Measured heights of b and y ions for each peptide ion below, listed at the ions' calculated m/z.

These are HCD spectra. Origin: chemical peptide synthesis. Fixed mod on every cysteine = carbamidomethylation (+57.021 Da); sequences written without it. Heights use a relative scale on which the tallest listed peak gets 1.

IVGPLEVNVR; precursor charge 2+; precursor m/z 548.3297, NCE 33
  175.119, Intensität 0.03 y(1)
  213.160, Intensität 0.15 b(2)
  270.181, Intensität 0.04 b(3)
  274.187, Intensität 0.02 y(2)
  388.230, Intensität 0.07 y(3)
  413.743, Intensität 0.28 y(7)++
  442.253, Intensität 0.14 y(8)++
  487.299, Intensität 0.21 y(4)
  491.788, Intensität 0.02 y(9)++
  616.341, Intensität 0.32 y(5)
  729.425, Intensität 0.21 y(6)
  826.478, Intensität 0.14 y(7)
  883.500, Intensität 1.00 y(8)
  982.568, Intensität 0.09 y(9)

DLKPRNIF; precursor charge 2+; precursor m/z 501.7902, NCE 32
  166.086, Intensität 0.04 y(1)
  229.118, Intensität 0.03 b(2)
  362.709, Intensität 0.03 b(6)++
  387.735, Intensität 0.17 y(6)++
  419.251, Intensität 0.03 b(7)++
  444.277, Intensität 0.07 y(7)++
  549.314, Intensität 0.02 y(4)
  646.367, Intensität 1.00 y(5)
  724.410, Intensität 0.02 b(6)
  774.462, Intensität 0.17 y(6)
  837.494, Intensität 0.02 b(7)

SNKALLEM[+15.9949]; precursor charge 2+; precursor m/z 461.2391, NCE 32
  166.053, Intensität 1.00 y(1)
  202.082, Intensität 0.07 b(2)
  295.096, Intensität 0.10 y(2)
  330.177, Intensität 0.29 b(3)
  401.214, Intensität 0.15 b(4)
  408.180, Intensität 0.07 y(3)
  514.298, Intensität 0.20 b(5)
  627.382, Intensität 0.05 b(6)
  720.396, Intensität 0.05 y(6)
  756.425, Intensität 0.03 b(7)

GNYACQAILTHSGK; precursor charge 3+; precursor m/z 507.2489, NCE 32
  147.113, Intensität 0.06 y(1)
  172.072, Intensität 0.56 b(2)
  204.134, Intensität 0.08 y(2)
  214.616, Intensität 0.01 y(4)++
  265.140, Intensität 0.04 y(5)++
  291.166, Intensität 0.32 y(3)
  321.682, Intensität 0.09 y(6)++
  335.135, Intensität 0.21 b(3)
  378.224, Intensität 0.04 y(7)++
  406.172, Intensität 0.04 b(4)
  413.743, Intensität 0.06 y(8)++
  428.225, Intensität 0.32 y(4)
  477.772, Intensität 0.06 y(9)++
  529.273, Intensität 0.62 y(5)
  557.787, Intensität 0.79 y(10)++
  593.306, Intensität 0.42 y(11)++
  642.357, Intensität 1.00 y(6)
  674.838, Intensität 0.23 y(12)++
  694.261, Intensität 0.03 b(6)
  755.441, Intensität 0.57 y(7)
  765.298, Intensität 0.03 b(7)
  826.478, Intensität 0.66 y(8)
  954.537, Intensität 0.22 y(9)
  1114.567, Intensität 0.07 y(10)
  1185.604, Intensität 0.02 y(11)

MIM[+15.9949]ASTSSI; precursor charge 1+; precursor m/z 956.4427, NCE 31
  219.134, Intensität 0.04 y(2)
  245.132, Intensität 0.19 b(2)
  306.166, Intensität 0.03 y(3)
  392.167, Intensität 1.00 b(3)
  407.214, Intensität 0.02 y(4)
  463.204, Intensität 0.36 b(4)
  494.246, Intensität 0.01 y(5)
  550.236, Intensität 0.15 b(5)
  565.283, Intensität 0.03 y(6)
  651.284, Intensität 0.03 b(6)
  712.318, Intensität 0.04 y(7)
  738.316, Intensität 0.01 b(7)

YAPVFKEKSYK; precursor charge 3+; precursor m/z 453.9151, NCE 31
  147.113, Intensität 0.20 y(1)
  235.108, Intensität 0.25 b(2)
  310.176, Intensität 0.04 y(2)
  391.724, Intensität 0.02 y(6)++
  397.208, Intensität 0.06 y(3)
  465.258, Intensität 0.22 y(7)++
  514.792, Intensität 0.15 y(8)++
  525.303, Intensität 0.05 y(4)
  563.319, Intensität 1.00 y(9)++
  598.837, Intensität 0.17 y(10)++
  654.346, Intensität 0.10 y(5)
  782.441, Intensität 0.09 y(6)
  929.509, Intensität 0.24 y(7)
  1028.578, Intensität 0.05 y(8)

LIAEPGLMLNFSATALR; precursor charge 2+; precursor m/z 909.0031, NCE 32
  175.119, Intensität 0.06 y(1)
  227.175, Intensität 0.46 b(2)
  288.203, Intensität 0.03 y(2)
  298.213, Intensität 0.29 b(3)
  359.240, Intensität 0.03 y(3)
  427.255, Intensität 0.07 b(4)
  460.288, Intensität 0.04 y(4)
  531.325, Intensität 0.05 y(5)
  581.329, Intensität 0.04 b(6)
  618.357, Intensität 0.16 y(6)
  695.879, Intensität 0.34 y(13)++
  760.401, Intensität 0.02 y(14)++
  765.425, Intensität 0.15 y(7)
  879.468, Intensität 0.33 y(8)
  992.552, Intensität 0.32 y(9)
  1123.593, Intensität 0.35 y(10)
  1236.677, Intensität 0.08 y(11)
  1293.698, Intensität 0.15 y(12)
  1390.751, Intensität 1.00 y(13)
  1519.794, Intensität 0.06 y(14)
  1590.831, Intensität 0.10 y(15)